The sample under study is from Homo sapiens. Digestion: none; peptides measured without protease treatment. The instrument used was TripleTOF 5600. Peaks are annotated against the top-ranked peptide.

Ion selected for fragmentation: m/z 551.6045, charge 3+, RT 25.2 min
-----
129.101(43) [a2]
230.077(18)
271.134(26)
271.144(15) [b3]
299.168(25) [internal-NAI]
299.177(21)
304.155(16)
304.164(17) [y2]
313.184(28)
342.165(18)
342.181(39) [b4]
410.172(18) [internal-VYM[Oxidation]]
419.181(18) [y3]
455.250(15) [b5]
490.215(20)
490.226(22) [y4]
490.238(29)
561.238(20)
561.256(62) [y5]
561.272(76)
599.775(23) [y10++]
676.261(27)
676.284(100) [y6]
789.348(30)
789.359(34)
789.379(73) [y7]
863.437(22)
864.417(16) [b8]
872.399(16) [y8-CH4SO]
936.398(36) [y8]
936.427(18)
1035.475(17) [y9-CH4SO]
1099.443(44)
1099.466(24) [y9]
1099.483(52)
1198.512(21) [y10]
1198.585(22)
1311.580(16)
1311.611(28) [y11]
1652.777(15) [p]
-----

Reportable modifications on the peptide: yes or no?
Yes. Modification entry: oxidation on M8.

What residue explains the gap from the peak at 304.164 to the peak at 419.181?
Observed difference: 115.017. Matching residue: aspartate (D). Residue mass: 115.027.

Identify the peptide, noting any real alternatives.
GVNAIVYM[Oxidation]IDAADRE 0.99

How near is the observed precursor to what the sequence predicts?
The expected m/z is 551.6031, making the error +2.5 ppm.